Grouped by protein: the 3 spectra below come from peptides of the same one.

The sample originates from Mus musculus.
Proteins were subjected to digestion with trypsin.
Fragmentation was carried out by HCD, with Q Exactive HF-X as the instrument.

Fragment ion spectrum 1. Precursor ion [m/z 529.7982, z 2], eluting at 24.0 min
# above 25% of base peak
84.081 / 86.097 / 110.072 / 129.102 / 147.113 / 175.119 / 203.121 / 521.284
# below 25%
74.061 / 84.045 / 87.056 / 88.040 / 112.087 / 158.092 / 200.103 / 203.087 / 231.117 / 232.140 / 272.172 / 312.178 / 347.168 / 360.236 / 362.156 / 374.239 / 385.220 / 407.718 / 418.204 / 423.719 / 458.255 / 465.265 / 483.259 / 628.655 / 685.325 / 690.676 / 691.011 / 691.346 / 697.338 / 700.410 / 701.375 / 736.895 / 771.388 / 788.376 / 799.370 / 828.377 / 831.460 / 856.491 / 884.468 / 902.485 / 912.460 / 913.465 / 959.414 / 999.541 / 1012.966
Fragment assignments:
y1 175.119
y7 700.410
y8 831.460
y9 902.485
b4 458.255
b8 771.388
b9 884.468
y1-NH3 158.092
y4-NH3 385.220
y8-NH3(2+) 407.718
b7-NH3 697.338
parent-NH3(2+) 521.284
Q-NH3 immonium 84.045
L/I immonium 86.097
R-NH3 immonium 112.087
Candidate: RAMVAQGGLR
Estimated confidence: 99%

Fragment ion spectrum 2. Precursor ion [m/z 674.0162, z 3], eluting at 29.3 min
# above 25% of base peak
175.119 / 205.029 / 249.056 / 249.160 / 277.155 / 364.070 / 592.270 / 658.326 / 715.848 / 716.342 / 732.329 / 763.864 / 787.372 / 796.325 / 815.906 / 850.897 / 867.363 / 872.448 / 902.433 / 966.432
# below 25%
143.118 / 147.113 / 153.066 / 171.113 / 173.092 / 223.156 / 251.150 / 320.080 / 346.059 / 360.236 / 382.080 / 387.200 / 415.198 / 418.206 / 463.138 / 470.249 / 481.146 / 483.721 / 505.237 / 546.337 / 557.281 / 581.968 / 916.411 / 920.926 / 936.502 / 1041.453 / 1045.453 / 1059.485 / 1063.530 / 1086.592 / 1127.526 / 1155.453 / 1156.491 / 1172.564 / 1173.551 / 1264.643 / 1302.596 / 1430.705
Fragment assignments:
y1 175.119
y4 470.249
y5 557.281
y6 658.326
y7 787.372
y8 916.411
y9 1045.453
y10 1173.551
y11 1302.596
y12(2+) 715.848
y14(2+) 815.906
y15(2+) 872.448
y15(3+) 581.968
b2 277.155
a2 249.160
Candidate: YLLSLKEKEEETSGHTR
Estimated confidence: 99%

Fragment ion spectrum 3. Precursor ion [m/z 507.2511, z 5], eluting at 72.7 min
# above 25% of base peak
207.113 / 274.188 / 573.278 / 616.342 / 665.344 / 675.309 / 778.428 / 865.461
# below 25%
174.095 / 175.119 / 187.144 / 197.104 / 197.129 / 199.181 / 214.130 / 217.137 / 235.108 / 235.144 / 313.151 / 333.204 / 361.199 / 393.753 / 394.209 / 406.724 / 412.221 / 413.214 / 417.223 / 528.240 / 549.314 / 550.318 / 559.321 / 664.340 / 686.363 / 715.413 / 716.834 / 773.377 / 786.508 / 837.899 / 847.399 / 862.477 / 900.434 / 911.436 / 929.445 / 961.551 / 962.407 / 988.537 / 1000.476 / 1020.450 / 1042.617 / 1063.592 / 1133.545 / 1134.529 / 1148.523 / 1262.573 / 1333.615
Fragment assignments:
y3 413.214
y3(2+) 207.113
y4 528.240
y5 675.309
y7 847.399
y11(2+) 716.834
y12(2+) 773.377
y13(2+) 837.899
b2 214.130
b3 361.199
b5 573.278
b6 686.363
b7(2+) 394.209
b2-NH3 197.104
a3 333.204
Candidate: GRFPDLTAELQRWDTAFDHEK
Estimated confidence: 99%

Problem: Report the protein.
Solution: DNA mismatch repair protein Msh6 (Msh6, P54276).

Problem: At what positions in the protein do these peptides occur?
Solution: RAMVAQGGLR (302-311), YLLSLKEKEEETSGHTR (537-553), GRFPDLTAELQRWDTAFDHEK (897-917).

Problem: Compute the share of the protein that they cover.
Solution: The sequence coverage is 48 of 1358 residues, equal to 4%.